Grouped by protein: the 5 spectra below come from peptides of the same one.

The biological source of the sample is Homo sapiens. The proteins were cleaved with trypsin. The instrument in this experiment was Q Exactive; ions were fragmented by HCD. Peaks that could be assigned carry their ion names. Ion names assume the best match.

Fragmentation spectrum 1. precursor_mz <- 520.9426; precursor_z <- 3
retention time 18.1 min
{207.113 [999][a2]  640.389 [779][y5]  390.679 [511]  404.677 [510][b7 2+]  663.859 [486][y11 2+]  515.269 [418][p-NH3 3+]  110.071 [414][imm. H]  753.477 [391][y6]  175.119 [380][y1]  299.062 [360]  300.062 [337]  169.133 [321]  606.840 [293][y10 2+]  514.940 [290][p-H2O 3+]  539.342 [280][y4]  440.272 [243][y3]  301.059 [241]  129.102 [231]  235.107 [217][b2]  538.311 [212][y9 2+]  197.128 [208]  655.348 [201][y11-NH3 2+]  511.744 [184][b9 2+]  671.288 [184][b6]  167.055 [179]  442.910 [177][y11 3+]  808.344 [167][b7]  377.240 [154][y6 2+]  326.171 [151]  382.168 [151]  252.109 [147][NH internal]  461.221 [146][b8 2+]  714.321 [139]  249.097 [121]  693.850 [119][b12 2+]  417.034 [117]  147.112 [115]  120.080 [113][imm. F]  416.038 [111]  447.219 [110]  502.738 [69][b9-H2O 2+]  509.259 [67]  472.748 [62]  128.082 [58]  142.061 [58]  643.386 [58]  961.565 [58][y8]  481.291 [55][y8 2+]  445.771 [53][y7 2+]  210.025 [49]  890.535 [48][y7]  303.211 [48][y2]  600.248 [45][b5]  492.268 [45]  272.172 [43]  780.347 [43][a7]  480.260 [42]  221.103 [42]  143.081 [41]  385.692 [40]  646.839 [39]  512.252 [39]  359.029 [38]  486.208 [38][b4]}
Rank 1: SFNHNAHLTVHKR
Certainty: high

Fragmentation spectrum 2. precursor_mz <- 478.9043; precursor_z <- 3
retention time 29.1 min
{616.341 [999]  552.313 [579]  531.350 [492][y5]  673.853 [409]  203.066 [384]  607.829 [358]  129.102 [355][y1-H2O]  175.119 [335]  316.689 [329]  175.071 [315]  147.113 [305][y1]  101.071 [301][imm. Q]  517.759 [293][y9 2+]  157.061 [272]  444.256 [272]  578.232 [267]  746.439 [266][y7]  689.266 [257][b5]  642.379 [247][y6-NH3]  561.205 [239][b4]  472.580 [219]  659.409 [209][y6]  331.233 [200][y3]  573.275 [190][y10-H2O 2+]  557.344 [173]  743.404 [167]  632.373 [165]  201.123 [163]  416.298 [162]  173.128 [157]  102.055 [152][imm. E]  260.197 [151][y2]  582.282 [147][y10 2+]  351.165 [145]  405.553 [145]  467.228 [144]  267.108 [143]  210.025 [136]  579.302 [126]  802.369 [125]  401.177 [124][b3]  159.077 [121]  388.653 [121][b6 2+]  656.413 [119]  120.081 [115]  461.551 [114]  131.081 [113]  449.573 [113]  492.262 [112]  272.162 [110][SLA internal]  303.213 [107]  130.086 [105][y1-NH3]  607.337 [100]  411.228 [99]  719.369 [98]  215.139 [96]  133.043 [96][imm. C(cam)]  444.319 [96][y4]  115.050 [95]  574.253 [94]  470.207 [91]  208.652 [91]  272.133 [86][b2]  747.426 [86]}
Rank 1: DREC[Carbamidomethyl]QSQSLALK
Certainty: high

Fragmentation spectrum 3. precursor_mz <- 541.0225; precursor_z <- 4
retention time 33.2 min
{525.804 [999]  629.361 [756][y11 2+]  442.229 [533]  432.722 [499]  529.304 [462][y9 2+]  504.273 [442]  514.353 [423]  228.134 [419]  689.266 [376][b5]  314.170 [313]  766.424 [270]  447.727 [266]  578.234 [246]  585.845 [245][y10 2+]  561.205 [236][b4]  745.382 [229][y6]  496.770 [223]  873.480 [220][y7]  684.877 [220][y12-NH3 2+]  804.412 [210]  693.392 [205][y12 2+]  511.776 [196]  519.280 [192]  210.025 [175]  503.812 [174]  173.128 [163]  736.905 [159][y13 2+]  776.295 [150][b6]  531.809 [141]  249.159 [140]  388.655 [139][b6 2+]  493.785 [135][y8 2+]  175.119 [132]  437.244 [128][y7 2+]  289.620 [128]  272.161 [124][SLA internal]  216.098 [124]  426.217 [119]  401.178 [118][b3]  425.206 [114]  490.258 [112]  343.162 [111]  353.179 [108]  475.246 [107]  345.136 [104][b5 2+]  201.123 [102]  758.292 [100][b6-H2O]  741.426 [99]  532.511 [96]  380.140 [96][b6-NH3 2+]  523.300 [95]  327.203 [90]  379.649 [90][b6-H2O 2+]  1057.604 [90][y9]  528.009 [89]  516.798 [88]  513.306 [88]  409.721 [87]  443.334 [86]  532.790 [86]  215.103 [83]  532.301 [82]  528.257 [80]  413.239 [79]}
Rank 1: DREC[Carbamidomethyl]QSQSLALKEQNNLK
Certainty: high

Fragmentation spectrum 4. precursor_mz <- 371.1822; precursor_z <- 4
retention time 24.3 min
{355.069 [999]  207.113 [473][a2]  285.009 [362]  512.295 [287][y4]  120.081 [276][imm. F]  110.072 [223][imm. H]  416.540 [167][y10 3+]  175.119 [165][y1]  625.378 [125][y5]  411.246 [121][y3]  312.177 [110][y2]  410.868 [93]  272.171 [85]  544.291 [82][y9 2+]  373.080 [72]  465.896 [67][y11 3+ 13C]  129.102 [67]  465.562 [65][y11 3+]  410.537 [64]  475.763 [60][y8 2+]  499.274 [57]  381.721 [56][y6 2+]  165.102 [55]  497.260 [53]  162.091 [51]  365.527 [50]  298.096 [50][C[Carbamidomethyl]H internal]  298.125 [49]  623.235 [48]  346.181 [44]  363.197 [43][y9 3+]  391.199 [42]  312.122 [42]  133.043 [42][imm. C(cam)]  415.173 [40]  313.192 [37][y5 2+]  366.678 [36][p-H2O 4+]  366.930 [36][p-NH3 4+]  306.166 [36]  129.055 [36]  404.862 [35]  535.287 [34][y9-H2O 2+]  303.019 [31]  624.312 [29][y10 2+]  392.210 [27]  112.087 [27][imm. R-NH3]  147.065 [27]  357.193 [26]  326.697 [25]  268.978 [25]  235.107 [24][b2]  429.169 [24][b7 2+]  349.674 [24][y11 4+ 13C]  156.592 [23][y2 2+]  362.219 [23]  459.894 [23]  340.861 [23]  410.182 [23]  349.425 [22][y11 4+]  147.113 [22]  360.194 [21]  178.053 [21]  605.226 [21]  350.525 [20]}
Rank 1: SFC[Carbamidomethyl]HSTHLTVHR
Certainty: high

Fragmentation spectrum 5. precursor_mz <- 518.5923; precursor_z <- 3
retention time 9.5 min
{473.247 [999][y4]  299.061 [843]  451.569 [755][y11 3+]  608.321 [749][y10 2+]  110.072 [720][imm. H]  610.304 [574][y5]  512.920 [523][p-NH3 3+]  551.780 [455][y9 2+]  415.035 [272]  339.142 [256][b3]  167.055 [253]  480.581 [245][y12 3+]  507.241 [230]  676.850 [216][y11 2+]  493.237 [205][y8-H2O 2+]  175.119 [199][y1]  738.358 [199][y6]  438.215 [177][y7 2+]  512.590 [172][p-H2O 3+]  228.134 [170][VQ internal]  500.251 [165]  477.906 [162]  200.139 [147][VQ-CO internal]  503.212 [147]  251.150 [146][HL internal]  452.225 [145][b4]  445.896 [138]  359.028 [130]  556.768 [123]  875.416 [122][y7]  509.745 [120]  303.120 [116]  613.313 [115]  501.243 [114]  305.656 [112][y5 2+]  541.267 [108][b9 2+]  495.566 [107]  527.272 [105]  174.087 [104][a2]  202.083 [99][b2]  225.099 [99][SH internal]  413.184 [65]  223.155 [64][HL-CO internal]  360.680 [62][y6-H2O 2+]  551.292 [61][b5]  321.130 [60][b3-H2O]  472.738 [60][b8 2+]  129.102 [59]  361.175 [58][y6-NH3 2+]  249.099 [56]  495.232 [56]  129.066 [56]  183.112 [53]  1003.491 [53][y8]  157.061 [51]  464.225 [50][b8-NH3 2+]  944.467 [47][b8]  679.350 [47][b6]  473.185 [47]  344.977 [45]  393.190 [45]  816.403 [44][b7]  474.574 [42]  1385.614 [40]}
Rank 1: NSHLVQHQHPNSR
Certainty: high

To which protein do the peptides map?
Zinc finger protein 8 (ZNF8, P17098).

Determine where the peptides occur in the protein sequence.
DRECQSQSLALK (140-151), DRECQSQSLALKEQNNLK (140-157), SFNHNAHLTVHKR (265-277), SFCHSTHLTVHR (321-332), NSHLVQHQHPNSR (509-521).

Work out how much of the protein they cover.
The sequence coverage is 56 of 575 residues, equal to 10%.